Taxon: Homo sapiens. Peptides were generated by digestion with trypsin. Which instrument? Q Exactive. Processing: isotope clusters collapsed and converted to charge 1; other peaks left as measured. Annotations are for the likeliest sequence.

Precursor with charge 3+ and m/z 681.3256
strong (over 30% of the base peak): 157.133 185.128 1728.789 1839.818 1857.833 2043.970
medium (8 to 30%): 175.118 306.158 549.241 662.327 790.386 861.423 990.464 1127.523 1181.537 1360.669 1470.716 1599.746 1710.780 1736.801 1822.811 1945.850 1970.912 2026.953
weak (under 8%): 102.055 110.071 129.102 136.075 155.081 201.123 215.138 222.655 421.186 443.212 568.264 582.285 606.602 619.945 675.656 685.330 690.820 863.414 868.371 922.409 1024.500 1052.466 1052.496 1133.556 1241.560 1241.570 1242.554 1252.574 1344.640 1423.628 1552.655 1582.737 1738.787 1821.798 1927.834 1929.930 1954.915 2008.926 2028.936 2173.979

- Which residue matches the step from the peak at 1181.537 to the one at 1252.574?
  The difference is 71.037, which corresponds to alanine (A), residue mass 71.037.

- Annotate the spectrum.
  102.055,E immonium
110.071,H immonium
157.133,a2
175.118,y1
185.128,b2
306.158,y2
421.186,y3
443.212,b4
549.241,y4
619.945,y15+++
662.327,y5
685.330,y11++
690.820,b12++
790.386,y6
861.423,y7
990.464,y8
1024.500,a9
1052.496,b9
1127.523,y9
1181.537,b10
1241.570,y10
1252.574,b11
1470.716,y12
1599.746,y13
1710.780,y14-H2O
1728.789,y14
1736.801,b15
1839.818,y15-H2O
1857.833,y15
1970.912,y16

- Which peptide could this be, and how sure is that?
  ALEEETKNHEAQIQDMR (prob. 99%)